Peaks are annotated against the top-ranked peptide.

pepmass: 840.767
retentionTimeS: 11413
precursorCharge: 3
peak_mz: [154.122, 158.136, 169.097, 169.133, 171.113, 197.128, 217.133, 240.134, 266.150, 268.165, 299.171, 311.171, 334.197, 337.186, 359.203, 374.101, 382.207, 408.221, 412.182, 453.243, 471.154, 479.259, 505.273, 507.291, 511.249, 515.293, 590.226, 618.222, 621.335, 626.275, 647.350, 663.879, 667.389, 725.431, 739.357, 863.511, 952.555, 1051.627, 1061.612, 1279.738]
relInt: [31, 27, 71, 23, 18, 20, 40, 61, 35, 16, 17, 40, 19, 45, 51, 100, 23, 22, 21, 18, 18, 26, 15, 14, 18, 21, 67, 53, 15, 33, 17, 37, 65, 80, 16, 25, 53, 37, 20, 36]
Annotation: 359.203 is y3 +PSR | 515.293 is y5 +GV | 725.431 is y7 +PL | 952.555 is y9 +LN | 1051.627 is y10 +V | 1279.738 is y12 +DI | 374.101 is b3 +[Gln->pyro-Glu]-QDM[Oxidation] | 471.154 is b4 +P | 618.222 is b5 +F | 590.226 is a5 | 268.165 is int. PLG | 299.171 is int. GAAV | 382.207 is int. NPLG | 412.182 is int. PDGAA | 511.249 is int. PDGAAV
Possible peptides:
1) [Gln->pyro-Glu]-QDM[Oxidation]PFLPDGAAVDIVLNPLGVPSR (good)
Modified residues: cyclisation to pyroglutamate on the N-terminus and oxidation on M3 | Molecular formula: C113H178N28O35S | From protein: DNA-directed RNA polymerase subunit beta C-terminal section (rpoB2, Q8HTL7) | Residues: 349-372 | Measured neutral mass: 2519.279 Da

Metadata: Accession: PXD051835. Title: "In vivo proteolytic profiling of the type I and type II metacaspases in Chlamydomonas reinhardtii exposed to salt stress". The sample material stems from Chlamydomonas reinhardtii. The sample: material: cells; extract: N-terminal peptides enriched by strong cation exchange; mix: wild type (light label) and metacaspase mutant (heavy label). Proteolytic enzyme: trypsin. Setup: Q Exactive HF, HCD.